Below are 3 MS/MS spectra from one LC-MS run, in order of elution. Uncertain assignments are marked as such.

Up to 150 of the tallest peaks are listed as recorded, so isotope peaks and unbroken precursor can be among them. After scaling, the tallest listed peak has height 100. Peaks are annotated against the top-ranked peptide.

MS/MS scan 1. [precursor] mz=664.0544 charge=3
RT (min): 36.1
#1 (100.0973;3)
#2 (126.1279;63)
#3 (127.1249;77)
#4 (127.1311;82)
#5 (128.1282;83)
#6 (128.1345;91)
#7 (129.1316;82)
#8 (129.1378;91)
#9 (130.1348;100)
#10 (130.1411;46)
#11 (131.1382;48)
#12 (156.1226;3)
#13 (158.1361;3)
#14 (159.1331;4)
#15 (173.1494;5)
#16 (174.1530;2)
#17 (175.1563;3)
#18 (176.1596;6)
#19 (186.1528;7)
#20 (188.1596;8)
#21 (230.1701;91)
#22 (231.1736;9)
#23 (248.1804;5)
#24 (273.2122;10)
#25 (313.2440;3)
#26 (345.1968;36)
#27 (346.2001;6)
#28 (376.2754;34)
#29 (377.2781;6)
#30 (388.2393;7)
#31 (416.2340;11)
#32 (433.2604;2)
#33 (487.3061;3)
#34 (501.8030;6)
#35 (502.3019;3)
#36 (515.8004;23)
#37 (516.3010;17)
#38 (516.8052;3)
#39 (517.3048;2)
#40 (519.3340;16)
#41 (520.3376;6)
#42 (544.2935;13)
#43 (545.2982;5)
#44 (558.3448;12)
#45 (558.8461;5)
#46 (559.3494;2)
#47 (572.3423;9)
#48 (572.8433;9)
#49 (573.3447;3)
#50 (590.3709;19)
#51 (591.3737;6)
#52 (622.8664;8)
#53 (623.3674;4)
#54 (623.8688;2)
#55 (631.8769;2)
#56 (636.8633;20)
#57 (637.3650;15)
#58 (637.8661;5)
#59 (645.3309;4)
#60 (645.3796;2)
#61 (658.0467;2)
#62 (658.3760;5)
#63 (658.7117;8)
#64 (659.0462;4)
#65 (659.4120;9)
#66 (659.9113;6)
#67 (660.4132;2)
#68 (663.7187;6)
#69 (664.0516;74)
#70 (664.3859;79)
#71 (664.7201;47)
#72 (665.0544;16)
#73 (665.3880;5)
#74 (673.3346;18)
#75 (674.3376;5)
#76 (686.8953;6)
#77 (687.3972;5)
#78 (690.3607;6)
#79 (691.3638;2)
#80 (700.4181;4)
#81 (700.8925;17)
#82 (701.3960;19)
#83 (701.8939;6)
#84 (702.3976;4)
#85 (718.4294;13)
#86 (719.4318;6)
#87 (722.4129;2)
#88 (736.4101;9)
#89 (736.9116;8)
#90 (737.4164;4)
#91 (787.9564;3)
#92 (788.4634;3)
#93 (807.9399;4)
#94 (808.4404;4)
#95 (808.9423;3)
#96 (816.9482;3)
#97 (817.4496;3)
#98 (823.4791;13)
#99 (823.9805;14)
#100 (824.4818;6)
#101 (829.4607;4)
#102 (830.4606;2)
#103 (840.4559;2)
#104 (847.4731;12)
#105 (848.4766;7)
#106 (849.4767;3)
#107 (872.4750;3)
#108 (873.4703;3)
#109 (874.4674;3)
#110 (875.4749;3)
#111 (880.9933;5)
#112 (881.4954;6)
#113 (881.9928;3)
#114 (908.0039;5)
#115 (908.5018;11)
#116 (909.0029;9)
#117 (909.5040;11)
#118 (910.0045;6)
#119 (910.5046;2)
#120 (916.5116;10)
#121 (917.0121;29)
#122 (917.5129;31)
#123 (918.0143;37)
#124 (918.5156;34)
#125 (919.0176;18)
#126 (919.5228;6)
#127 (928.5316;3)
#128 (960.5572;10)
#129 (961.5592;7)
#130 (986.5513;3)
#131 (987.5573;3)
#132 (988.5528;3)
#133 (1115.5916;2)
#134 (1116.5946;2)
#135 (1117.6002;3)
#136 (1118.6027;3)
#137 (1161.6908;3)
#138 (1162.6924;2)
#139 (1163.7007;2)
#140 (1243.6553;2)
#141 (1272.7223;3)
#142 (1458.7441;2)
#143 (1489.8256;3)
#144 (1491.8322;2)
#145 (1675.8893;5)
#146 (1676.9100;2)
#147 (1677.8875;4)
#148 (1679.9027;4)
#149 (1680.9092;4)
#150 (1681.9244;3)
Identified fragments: y1 376.2754, y2 519.3340, y3 590.3709, y4 718.4294, y5 847.4731, y6 960.5572, y7++ 659.4120, y9++ 787.9564, y10++ 823.4791, b1 345.1968, b2 416.2340, b3 544.2935, b4 673.3346, b5++ 515.8004, b6++ 572.3423, b7 1272.7223, b7++ 636.8633, b8++ 700.8925, b9++ 736.4101, b10++ 807.9399, y4-H2O 700.4181, y4-NH3 701.3960, y5-H2O 829.4607, a2 388.2393, precursor-H2O+++ 658.0467, precursor-NH3+++ 658.3760, precursor+++ 664.0516, int. EK[+229.1629] 487.3061, tag ion 230.1701, reporter 126.1279, reporter 127.1249, reporter 127.1311, reporter 128.1282, reporter 128.1345, reporter 129.1316, reporter 129.1378, reporter 130.1348, reporter 130.1411, reporter 131.1382, tag ion M+1 231.1736, b1 M+1 346.2001, y1 M+1 377.2781, b5++ M+1 516.3010, b5++ M+2 516.8052, b5++ M+3 517.3048, y2 M+1 520.3376, b3 M+1 545.2982, b6++ M+1 572.8433, b6++ M+2 573.3447, y3 M+1 591.3737, b7++ M+1 637.3650, b7++ M+2 637.8661, precursor-NH3+++ M+1 658.7117, precursor-NH3+++ M+2 659.0462, y7++ M+1 659.9113, y7++ M+2 660.4132, precursor+++ M+1 664.3859, precursor+++ M+2 664.7201, precursor+++ M+3 665.0544, b4 M+1 674.3376, y4-NH3 M+1 702.3976, y4 M+1 719.4318, b9++ M+1 736.9116, b9++ M+2 737.4164, y9++ M+1 788.4634, b10++ M+1 808.4404, b10++ M+2 808.9423, y10++ M+1 823.9805, y10++ M+2 824.4818, y5-H2O M+1 830.4606, y5 M+1 848.4766, y5 M+2 849.4767, y6 M+1 961.5592
Candidates, best first:
  [+229.1629]-DAQEK[+229.1629]LEQAE[+14.0157]K[+229.1629] | fairly confident, 90%

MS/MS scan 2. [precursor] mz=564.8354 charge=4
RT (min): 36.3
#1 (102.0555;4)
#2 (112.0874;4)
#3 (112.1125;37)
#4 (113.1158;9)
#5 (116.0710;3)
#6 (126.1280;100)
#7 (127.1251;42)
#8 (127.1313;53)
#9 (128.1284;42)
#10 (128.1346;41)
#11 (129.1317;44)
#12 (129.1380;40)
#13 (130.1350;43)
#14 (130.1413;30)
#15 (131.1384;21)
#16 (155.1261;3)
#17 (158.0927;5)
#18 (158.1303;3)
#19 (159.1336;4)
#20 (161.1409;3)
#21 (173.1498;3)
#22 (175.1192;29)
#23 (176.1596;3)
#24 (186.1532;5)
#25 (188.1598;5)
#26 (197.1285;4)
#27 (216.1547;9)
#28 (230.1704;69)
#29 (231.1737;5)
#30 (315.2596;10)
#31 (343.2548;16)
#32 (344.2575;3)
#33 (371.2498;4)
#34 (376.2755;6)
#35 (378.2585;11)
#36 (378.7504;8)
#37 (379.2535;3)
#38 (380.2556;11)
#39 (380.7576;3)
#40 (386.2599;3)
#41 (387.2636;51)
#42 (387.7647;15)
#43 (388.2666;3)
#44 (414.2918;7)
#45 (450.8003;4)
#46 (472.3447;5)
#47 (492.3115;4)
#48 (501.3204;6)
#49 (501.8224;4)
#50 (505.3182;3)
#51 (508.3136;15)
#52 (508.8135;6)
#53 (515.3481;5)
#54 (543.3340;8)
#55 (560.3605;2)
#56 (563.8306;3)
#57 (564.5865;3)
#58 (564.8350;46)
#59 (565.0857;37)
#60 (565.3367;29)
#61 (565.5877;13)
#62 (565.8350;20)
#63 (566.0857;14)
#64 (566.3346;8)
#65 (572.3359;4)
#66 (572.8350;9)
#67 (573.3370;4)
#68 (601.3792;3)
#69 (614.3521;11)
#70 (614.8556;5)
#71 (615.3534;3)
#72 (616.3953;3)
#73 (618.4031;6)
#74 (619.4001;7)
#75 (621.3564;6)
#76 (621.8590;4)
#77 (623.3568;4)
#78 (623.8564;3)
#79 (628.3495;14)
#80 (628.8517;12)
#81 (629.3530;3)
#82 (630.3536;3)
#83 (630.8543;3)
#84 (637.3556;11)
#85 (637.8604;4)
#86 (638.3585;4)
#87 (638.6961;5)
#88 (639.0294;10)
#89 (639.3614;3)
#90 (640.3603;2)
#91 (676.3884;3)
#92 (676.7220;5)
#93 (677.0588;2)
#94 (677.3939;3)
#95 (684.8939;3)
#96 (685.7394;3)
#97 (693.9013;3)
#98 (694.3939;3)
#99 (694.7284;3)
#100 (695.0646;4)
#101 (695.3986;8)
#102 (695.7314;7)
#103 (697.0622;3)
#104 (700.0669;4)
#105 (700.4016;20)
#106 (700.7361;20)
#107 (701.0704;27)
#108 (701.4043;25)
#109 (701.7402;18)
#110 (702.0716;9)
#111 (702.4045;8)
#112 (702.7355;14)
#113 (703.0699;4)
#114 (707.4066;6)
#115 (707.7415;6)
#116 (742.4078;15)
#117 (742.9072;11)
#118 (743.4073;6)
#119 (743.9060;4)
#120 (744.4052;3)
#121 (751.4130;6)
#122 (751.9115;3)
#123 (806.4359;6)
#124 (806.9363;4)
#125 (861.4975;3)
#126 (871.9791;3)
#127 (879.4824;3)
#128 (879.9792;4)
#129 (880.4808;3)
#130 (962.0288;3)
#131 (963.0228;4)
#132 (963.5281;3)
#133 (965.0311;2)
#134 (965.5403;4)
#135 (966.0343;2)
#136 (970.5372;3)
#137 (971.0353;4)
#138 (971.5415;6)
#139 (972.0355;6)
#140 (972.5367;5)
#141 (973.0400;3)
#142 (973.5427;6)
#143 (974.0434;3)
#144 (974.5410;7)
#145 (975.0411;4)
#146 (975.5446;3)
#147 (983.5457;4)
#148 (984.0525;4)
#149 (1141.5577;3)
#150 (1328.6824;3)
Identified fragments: -
Candidates, best first: unassigned

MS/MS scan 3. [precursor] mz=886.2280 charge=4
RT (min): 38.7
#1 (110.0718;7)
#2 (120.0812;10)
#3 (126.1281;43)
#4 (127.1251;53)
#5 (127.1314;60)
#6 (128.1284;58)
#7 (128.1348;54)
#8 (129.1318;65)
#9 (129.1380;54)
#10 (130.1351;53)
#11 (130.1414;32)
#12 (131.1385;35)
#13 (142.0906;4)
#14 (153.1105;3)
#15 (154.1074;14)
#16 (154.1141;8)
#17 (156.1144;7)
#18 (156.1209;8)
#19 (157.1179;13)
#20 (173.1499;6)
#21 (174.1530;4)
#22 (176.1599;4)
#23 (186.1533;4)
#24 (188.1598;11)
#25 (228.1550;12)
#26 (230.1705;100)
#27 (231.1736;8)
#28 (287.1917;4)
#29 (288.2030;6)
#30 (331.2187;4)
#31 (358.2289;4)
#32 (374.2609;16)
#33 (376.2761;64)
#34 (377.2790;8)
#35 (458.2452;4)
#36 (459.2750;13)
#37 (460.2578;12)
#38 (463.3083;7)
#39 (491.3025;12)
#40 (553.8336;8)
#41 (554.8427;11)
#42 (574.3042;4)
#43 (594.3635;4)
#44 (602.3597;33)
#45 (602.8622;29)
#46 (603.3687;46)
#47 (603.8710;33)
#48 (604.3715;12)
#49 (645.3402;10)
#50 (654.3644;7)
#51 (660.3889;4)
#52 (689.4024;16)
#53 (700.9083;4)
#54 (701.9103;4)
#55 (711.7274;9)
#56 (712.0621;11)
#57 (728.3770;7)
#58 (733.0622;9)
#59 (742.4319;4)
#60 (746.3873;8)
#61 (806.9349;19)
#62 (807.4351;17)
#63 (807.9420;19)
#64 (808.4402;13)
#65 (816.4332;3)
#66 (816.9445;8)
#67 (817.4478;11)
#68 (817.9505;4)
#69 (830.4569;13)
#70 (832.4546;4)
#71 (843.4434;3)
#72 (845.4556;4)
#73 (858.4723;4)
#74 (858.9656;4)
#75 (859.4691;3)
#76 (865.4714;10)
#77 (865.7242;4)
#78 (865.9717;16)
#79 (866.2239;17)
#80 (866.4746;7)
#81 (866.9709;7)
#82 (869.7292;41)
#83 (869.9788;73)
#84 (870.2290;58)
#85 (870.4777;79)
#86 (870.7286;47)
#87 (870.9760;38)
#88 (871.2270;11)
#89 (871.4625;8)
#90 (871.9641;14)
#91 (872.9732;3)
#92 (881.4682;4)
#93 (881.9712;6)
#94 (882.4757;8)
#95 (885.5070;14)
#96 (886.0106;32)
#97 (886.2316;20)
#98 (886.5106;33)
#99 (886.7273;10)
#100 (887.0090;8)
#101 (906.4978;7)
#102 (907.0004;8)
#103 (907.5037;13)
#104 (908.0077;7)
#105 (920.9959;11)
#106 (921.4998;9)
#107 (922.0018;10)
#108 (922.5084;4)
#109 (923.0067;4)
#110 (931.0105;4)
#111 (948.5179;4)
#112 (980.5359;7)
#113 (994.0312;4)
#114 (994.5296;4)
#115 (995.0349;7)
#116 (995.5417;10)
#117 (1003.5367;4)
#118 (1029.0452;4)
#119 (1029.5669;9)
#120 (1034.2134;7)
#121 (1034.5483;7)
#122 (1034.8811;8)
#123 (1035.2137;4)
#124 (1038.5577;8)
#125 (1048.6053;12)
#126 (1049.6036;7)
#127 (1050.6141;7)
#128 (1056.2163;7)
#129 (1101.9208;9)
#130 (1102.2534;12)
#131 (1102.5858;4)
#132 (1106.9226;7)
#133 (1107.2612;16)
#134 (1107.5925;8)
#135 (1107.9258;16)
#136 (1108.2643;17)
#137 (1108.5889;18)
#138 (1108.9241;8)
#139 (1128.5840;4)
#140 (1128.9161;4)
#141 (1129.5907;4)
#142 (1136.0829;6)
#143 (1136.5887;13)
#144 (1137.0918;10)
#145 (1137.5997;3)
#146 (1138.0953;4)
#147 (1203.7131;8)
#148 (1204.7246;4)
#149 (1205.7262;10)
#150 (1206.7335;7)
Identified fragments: y1 376.2761, y2 491.3025, y3 654.3644, y5++ 554.8427, y6 1205.7262, y6++ 603.3687, y7++ 660.3889, b1 331.2187, b2 460.2578, b4 574.3042, b5 645.3402, b6 746.3873, b7 845.4556, b10++ 701.9103, b12++ 807.9420, b13++ 871.9641, b15++ 995.0349, b16++ 1038.5577, b23+++ 1056.2163, y6-H2O++ 594.3635, b6-H2O 728.3770, precursor-CH4SO++++ 870.2290, precursor-NH3++++ 881.9712, precursor++++ 886.2316, int. PPK[+229.1629]YD 830.4569, F immonium 120.0812, tag ion 230.1705, reporter 126.1281, reporter 127.1251, reporter 127.1314, reporter 128.1284, reporter 128.1348, reporter 129.1318, reporter 129.1380, reporter 130.1351, reporter 130.1414, reporter 131.1385, tag ion M+1 231.1736, y1 M+1 377.2790, y6++ M+1 603.8710, y6++ M+2 604.3715, b12++ M+1 808.4402, precursor-CH4SO++++ M+1 870.4777, precursor-CH4SO++++ M+2 870.7286, precursor-CH4SO++++ M+3 870.9760, b15++ M+1 995.5417, y6 M+1 1206.7335
Candidates, best first:
  [+229.1629]-TEGGATVTVK[+229.1629]DD[-18.0106]QVFSM[+15.9949]NPPK[+229.1629]YDK[+229.1629] | tentative, 45%
  [+229.1629]-TEGGATVTVK[+229.1629]D[-18.0106]DQVFSM[+15.9949]NPPK[+229.1629]YDK[+229.1629] | tentative, 40%
  other | doubtful, 15%
The doubt is over which residue is modified.

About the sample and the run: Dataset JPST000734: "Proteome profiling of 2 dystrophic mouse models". Biological source: Mus musculus. The sample: strain: C57BL/6 background; material: tibialis anterior muscle; health: mixed: healthy and Duchenne muscular dystrophy models; time: 16 weeks of age; multiplexed genotypes: wild type, mdx, mdx52 (3 mice each); fraction: IEF fraction 59. Cleaved with trypsin. Note that the data were acquired on Q Exactive with HCD fragmentation.